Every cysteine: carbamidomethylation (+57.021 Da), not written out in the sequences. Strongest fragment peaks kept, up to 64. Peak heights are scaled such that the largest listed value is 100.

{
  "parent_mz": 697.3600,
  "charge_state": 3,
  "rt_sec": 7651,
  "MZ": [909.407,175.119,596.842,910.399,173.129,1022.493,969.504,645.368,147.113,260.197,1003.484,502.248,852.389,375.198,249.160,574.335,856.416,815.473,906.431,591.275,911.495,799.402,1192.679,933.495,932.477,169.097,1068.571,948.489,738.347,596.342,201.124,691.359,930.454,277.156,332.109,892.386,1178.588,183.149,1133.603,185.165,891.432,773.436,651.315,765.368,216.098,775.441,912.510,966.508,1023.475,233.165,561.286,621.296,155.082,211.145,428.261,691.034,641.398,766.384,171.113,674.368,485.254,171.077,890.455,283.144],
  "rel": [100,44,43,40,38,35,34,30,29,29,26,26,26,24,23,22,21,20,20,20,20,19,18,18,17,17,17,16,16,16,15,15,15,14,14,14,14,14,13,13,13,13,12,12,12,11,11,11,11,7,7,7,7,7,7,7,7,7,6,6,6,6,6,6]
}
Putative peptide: TNDKPATAIGVIGNFTDAER (99%)
Mods: none
Mass error: +6.8 ppm
Intensity explained: 34%
Bond coverage: 11 of 19
Source protein: Kinesin-1 heavy chain (KIF5B, P33176)
Protein's organism: Homo sapiens
Stretches of unproven order: T1-N2, D3-A8, T16-D17, A18-E19
Ion assignments:
  909.407 y8
  175.119 y1
  1022.493 y9
  969.504 b10
  852.389 y7
  375.198 y3
  591.275 y5
  799.402 b8
  1068.571 b11
  738.347 y6
  691.359 precursor-H2O^3
  892.386 y8-NH3
  1178.588 y11
  216.098 b2
  561.286 y10^2
  485.254 b10^2

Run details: The sample was sourced from Homo sapiens. Which fragmentation method? HCD.